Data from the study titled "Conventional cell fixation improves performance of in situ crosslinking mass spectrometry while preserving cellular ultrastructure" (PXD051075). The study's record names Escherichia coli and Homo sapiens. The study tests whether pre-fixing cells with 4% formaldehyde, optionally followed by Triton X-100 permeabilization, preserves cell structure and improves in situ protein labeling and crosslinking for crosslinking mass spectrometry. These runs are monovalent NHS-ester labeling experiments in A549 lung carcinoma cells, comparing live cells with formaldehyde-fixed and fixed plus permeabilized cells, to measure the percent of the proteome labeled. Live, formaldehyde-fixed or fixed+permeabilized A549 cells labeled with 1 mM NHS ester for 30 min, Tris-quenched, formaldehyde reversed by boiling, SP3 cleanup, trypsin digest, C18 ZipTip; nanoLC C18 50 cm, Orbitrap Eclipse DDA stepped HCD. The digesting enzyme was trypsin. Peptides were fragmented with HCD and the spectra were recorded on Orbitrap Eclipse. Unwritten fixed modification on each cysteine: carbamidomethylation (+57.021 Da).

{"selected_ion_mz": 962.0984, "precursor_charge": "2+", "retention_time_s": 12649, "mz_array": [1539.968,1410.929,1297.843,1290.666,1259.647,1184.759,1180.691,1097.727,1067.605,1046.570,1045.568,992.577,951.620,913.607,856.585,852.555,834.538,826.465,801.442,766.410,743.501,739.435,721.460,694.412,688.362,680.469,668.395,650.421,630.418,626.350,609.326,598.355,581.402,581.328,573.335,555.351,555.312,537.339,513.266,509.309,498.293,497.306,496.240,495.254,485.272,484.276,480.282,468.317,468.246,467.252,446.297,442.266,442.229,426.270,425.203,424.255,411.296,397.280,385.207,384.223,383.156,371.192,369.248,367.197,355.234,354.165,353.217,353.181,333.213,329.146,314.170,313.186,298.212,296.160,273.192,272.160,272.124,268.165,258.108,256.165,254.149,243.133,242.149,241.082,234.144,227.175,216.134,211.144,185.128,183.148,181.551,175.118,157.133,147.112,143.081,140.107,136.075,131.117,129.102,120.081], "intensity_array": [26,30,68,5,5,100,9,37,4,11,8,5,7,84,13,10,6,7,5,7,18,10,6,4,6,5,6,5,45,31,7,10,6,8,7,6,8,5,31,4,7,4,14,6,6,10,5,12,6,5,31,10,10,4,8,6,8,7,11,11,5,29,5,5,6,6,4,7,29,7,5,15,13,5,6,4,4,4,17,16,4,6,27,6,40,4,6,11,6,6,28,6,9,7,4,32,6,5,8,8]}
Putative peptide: AALQELLSK(prop)GLIK(prop)LVSK
Conf.: 90%
Molecular formula: C89H159N21O25; Monoisotopic mass: 1922.1816 Da; Bond coverage: 15 of 16; Organism: Homo sapiens; Observed mass: 1922.182 Da; Order not shown by the fragments: none
Interpreted peaks: 129.102: y1-H2O+ | 143.081: b2+ | 147.112: y1+ | 157.133: internal-AL-CO | 185.128: internal-AL | 216.134: y2-H2O+ | 227.175: internal-LL | 234.144: y2+ | 242.149: internal-LQ | 243.133: internal-EL | 254.149: internal-SK(prop)-H2O | 256.165: b3+ | 258.108: internal-QE | 272.160: internal-SK(prop) | 298.212: internal-IK(prop) | 313.186: internal-ALQ | 333.213: y3+ | 353.181: internal-LQE-H2O | 355.234: internal-K(prop)GL | 367.197: b4-NH3+ | 371.192: internal-LQE | 384.223: b4+ | 397.280: internal-K(prop)LV | 411.296: internal-LIK(prop) | 442.229: internal-ALQE | 442.266: internal-LSK(prop)G | 446.297: y4+ | 468.317: internal-K(prop)GLI | 484.276: internal-LQEL | 485.272: a5+ | 495.254: b5-H2O+ | 496.240: b5-NH3+ | 513.266: b5+ | 598.355: a6+ | 609.326: b6-NH3+ | 626.350: b6+ | 630.418: y5+ | 739.435: b7+ | 743.501: y6+ | 826.465: b8+ | 856.585: y7+ | 913.607: y8+ | 992.577: b9-H2O+ | 1067.605: b10+ | 1097.727: y9+ | 1180.691: b11+ | 1184.759: y10+ | 1297.843: y11+ | 1410.929: y12+ | 1539.968: y13+